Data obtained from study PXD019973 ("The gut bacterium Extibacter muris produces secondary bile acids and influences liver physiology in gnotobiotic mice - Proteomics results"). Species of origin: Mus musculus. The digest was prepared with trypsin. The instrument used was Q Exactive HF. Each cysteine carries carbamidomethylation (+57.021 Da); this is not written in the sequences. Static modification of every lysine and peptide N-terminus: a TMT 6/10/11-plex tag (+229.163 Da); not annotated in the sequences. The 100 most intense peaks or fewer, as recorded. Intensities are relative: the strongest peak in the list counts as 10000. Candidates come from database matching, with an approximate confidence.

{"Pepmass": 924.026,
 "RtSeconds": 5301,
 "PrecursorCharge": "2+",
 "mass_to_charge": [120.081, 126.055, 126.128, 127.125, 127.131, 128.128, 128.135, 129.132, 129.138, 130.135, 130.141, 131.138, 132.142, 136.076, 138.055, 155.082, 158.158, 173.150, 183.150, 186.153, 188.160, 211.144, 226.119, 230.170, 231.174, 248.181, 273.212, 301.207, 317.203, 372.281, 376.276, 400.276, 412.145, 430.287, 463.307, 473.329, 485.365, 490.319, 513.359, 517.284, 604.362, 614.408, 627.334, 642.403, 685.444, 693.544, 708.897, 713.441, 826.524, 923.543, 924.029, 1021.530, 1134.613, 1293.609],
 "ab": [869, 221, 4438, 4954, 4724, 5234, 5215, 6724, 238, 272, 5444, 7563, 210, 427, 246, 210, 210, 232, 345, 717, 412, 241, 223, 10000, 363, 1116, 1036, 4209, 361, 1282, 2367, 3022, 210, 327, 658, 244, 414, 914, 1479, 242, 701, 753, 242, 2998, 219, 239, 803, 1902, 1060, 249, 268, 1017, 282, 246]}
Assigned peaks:
376.276,y1+
490.319,y2+
604.362,y3+
1021.530,y7+
1134.613,y8+
301.207,b1+
400.276,b2+
513.359,b3+
642.403,b4+
713.441,b5+
826.524,b6+
273.212,a1+
372.281,a2+
485.365,a3+
614.408,a4+
685.444,a5+
924.029,precursor++
230.170,cleaved tag
126.128,tag reporter
127.125,tag reporter
127.131,tag reporter
128.128,tag reporter
128.135,tag reporter
129.132,tag reporter
129.138,tag reporter
130.135,tag reporter
130.141,tag reporter
131.138,tag reporter
132.142,tag reporter isotope
231.174,cleaved tag isotope
Top candidate: AVLEALGSCLNNK (99%)
Monoisotopic mass: 1846.0388 Da; Matched intensity: 90%; Species: Mus musculus; Precursor neutral mass: 1846.037 Da; Order not fixed by the main ion series: G7-L10